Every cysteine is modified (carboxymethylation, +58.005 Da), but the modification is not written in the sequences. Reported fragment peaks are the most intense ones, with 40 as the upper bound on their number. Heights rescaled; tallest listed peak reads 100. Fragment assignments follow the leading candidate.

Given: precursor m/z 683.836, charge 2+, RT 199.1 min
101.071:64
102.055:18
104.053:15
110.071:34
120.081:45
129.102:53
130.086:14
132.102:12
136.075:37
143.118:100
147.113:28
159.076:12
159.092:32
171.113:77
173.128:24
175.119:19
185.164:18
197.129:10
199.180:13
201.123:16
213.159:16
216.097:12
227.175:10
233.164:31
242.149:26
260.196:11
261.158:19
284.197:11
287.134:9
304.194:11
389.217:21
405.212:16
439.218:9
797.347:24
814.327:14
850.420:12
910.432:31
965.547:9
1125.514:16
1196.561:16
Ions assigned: 143.118 -> a2, 171.113 -> b2, 101.071 -> imm. Q, 129.102 -> y1-H2O, 120.081 -> imm. F, 910.432 -> y7, 233.164 -> internal-FL-CO, 147.113 -> y1, 242.149 -> b3, 797.347 -> y6, 261.158 -> internal-FL, 1196.561 -> y10, 1125.514 -> y9, 130.086 -> y1-NH3, 159.076 -> internal-AS, 216.097 -> internal-SQ, 260.196 -> y2, 287.134 -> internal-ASQ
Top candidate: AVASQLDCNFLK (prob. 99%)
Modifications: only the fixed ones; Calculated mass: 1365.6599 Da; Matched intensity: 61%; Cleavages seen: 6 of 11; Measured neutral mass: 1365.657 Da; Stretches of unproven order: A1-V2, S4-Q5, D7-F10

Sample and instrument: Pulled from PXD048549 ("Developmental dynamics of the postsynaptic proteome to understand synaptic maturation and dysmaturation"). Organisms in this study: Callithrix jacchus and Mus musculus. The study tracks how the protein composition of the postsynaptic density changes during brain development in mice (2 to 12 weeks) and common marmosets (0 to 24 months) using label-free proteomics of purified postsynaptic density fractions. This dataset holds a single marmoset brain run, so it supports no within-dataset comparison. Recorded for this sample: health: normal; time: adult; extract: postsynaptic density fraction. Protease used: trypsin. The measurements used Q Exactive HF-X as the mass spectrometer and HCD for fragmentation.